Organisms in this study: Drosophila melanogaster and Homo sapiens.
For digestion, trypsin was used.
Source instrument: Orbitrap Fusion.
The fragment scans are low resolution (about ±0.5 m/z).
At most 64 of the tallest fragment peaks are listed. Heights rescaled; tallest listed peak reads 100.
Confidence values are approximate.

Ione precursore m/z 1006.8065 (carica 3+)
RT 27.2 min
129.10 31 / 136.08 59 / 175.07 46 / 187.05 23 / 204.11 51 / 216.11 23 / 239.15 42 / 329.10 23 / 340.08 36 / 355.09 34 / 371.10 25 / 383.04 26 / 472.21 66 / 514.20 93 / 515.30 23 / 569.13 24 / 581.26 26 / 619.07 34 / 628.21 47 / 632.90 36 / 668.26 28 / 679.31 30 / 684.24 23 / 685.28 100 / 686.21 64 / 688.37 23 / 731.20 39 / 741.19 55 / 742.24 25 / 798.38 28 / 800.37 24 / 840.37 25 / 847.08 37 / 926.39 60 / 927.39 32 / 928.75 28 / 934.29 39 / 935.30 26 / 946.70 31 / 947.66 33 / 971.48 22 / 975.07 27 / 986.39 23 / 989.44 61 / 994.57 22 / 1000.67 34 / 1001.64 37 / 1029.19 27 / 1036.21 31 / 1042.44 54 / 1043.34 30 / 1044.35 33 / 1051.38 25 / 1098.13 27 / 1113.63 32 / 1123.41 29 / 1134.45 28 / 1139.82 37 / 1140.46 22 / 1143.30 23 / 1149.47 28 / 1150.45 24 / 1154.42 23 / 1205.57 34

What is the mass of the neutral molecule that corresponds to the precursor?
From (m/z − 1.00728) × 3 we get 3017.398 Da.

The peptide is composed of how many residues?
It contains 25 residues.

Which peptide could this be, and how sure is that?
KQNPLSYGYNVYEEQYDELGNPIER
Estimated probability: 99%

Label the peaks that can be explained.
685.28 (y6), 514.20 (y4), 989.44 (b16^2), 136.08 (imm(Y)), 1042.44 (y9), 628.21 (y5), 175.07 (y1), 632.90 (b11^2), 1000.67 (parent-H2O^3), 1205.57 (y10), 129.10 (b2^2), 1043.34 (y9 13C), 798.38 (y7), 668.26 (b6), 581.26 (b5), 371.10 (b3), 1051.38 (b9), 515.30 (y4 13C)

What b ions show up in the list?
b2, b3, b5, b6, b9, b11 and b16.

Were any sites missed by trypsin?
1 missed: after K1.

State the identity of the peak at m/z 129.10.
The peak at m/z 129.10 is the ion b2^2, which here means the first 2 residues (KQ), charge 2+.

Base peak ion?
m/z: 685.28 | Ion: y6 | Description: the last 6 residues (GNPIER), charge 1+